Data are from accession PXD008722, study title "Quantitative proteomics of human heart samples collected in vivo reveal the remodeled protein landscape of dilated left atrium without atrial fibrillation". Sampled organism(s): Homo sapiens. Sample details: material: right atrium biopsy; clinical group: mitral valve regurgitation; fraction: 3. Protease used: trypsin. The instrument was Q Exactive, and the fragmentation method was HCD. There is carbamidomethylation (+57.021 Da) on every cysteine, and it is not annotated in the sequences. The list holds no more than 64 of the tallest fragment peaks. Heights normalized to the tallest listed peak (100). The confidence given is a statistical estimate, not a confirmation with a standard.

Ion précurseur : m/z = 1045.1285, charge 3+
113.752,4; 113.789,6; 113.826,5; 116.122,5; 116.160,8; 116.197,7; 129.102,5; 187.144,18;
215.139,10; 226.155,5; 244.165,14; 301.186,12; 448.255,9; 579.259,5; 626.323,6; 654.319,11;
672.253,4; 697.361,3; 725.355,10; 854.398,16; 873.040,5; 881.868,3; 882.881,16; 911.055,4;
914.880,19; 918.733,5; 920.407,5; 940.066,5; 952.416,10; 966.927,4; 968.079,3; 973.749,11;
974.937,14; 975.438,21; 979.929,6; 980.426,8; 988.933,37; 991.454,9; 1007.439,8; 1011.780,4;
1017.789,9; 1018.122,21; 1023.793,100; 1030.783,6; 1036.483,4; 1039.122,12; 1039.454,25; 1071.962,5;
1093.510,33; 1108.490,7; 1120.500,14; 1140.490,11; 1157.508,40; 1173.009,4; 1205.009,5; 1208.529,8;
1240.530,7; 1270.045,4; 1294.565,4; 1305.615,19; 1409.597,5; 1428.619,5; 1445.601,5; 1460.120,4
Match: TLTSGGHAEHEGKPYCNHPCYAAM[+15.9949]FGPK [0.99]
Mods: oxidation on M24; Precursor mass error: -0.1 ppm; Matched intensity: 82%; Bond coverage: 14 of 27; Source protein: Cysteine-rich protein 1 (CRIP1, P50238); Precursor neutral mass: 3132.364 Da; Order taken from the database: T1-L2, S4-H7, G12-K13, P14-N17, P19-A23, P27-K28
Fragment ions: y2 = 244.165, y3 = 301.186, y4 = 448.255, y10 = 1157.508, y10++ = 579.259, y11 = 1294.565, y15++ = 914.880, y17++ = 1007.439, y18++ = 1071.962, y19++ = 1140.490, y20++ = 1205.009, y21++ = 1240.530, y25++ = 1409.597, y25+++ = 940.066, y26++ = 1460.120, y26+++ = 973.749, b2 = 215.139, b7 = 654.319, b8 = 725.355, b9 = 854.398, b10 = 991.454, b11 = 1120.500, b13 = 1305.615, b17++ = 920.407, b18++ = 988.933, b23++ = 1270.045, b26++ = 1445.601, y1-H2O = 129.102, y2-H2O = 226.155, y10-CH4SO = 1093.510, y15-CH4SO++ = 882.881, y17-CH4SO++ = 975.438, y19-CH4SO++ = 1108.490, y20-CH4SO++ = 1173.009, y21-CH4SO++ = 1208.529, b18-H2O++ = 979.929, b18-NH3++ = 980.426, a2 = 187.144, a7 = 626.323, a8 = 697.361, precursor-CH4SO+++ = 1023.793, precursor-H2O+++ = 1039.122, precursor-NH3+++ = 1039.454, PYCNH internal = 672.253